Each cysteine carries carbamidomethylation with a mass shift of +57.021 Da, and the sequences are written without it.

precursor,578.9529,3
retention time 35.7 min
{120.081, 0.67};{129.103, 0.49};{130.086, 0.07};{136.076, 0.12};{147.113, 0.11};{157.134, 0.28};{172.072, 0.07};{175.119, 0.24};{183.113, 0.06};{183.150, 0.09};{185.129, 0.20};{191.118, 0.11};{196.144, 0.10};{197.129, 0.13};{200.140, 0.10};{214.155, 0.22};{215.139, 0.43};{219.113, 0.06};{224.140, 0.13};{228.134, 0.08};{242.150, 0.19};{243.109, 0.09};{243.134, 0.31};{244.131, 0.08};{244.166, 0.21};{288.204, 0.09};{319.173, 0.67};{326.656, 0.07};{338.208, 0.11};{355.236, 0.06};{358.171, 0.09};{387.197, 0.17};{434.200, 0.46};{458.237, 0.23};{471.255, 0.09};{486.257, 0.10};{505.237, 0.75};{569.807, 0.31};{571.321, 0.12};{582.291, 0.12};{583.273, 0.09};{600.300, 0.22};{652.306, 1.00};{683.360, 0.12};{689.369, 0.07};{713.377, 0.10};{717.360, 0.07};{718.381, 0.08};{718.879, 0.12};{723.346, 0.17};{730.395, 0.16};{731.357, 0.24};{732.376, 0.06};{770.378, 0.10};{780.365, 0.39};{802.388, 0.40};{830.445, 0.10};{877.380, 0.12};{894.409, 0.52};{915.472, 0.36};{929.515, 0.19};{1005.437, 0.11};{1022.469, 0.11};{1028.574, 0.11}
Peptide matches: {"LESGVNLQNGAFADSGR": "very high, 99%"}
Chemical formula: C72H115N23O27; Monoisotopic mass: 1733.8333 Da; Error: +2.1 ppm; Bond coverage: 12 of 16; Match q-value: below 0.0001; Residues whose order the peaks leave open: L1-E2, S3-V5, S15-G16
Fragment matches:
175.119 → y1
319.173 → y3
434.200 → y4
505.237 → y5
652.306 → y6
326.656 → y6++
723.346 → y7
780.365 → y8
894.409 → y9
1022.469 → y10
243.134 → b2
486.257 → b5
600.300 → b6
877.380 → y9-NH3
1005.437 → y10-NH3
582.291 → b6-H2O
583.273 → b6-NH3
215.139 → a2
172.072 → internal-NG
191.118 → internal-AF-CO
200.140 → internal-NL-CO
219.113 → internal-AF
228.134 → internal-NL
243.109 → internal-QN
244.131 → internal-SGV
358.171 → internal-SGVN
120.081 → imm(F)
Probably co-isolated: QLIACLAPDR (2+, m/z 578.81): b2 242.150, b3 355.236, y3 387.197, y4 458.237, y5 571.321, y6 731.357, y7 802.388, y8 915.472

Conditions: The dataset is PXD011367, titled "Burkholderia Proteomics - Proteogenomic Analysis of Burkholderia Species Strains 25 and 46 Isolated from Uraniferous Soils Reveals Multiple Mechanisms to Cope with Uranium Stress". Derived from Burkholderia sp. H5.7(2011). Experimental condition: strain: SRS-46; genome: SAMN08567954; material: cells; treatment: untreated (no uranium); dose: 0 µM uranium; time: 1 day; medium: 4 M medium with 0.04% yeast extract. Digest: trypsin. Instrument: Q Exactive.